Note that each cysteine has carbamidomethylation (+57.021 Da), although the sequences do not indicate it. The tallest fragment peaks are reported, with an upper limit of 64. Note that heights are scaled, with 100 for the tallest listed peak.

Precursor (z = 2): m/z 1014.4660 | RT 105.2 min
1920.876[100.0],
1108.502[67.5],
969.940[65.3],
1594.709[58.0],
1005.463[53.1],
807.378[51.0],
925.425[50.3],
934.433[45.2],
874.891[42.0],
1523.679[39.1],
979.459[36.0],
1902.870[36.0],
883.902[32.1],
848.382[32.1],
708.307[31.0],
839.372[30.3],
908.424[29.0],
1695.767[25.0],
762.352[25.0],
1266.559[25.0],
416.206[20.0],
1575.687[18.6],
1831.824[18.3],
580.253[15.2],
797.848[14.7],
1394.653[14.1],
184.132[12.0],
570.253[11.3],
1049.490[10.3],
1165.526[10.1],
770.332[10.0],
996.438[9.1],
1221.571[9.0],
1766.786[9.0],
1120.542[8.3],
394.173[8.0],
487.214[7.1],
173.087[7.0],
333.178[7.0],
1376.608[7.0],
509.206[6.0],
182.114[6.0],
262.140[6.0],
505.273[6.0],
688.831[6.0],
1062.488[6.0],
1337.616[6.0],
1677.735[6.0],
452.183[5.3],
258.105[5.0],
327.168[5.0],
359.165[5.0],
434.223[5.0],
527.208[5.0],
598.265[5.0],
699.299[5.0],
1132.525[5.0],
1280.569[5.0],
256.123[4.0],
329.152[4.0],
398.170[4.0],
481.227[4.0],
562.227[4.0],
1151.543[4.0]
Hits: {"DAGAHGAQVTAEGTQEATATAA": "99%"}
Modified residues: none
Molecular formula: C81H130N26O35
Theoretical neutral mass: 2026.9192 Da
Explained intensity: 79%
Bond coverage: 17 of 21
Measured neutral mass: 2026.917 Da
Specificity: one end was not made by the enzyme
Fragment assignments: y3 = 262.140 | y4 = 333.178 | y5 = 434.223 | b5 = 452.183 | b11-H2O++ = 481.227 | b6 = 509.206 | b7-H2O = 562.227 | b7 = 580.253 | b8 = 708.307 | y8 = 762.352 | b17++ = 797.848 | b9 = 807.378 | b18-H2O++ = 839.372 | b18++ = 848.382 | b19-H2O++ = 874.891 | b19++ = 883.902 | b10 = 908.424 | b20-H2O++ = 925.425 | b20++ = 934.433 | b21++ = 969.940 | b11 = 979.459 | precursor-H2O++ = 1005.463 | y11 = 1049.490 | b12 = 1108.502 | b13 = 1165.526 | y13 = 1221.571 | b14 = 1266.559 | b15-H2O = 1376.608 | b15 = 1394.653 | b16 = 1523.679 | b17 = 1594.709 | b18-H2O = 1677.735 | b18 = 1695.767 | b19 = 1766.786 | b21-H2O = 1920.876

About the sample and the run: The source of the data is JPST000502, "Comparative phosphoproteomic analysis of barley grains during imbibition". Conditions of this sample: organism: Hordeum vulgare; strain: Golden Promise; material: embryo; extract: phosphopeptide enrichment (HAMMOC, titania). Protease for the digest: trypsin. The instrument was TripleTOF 5600.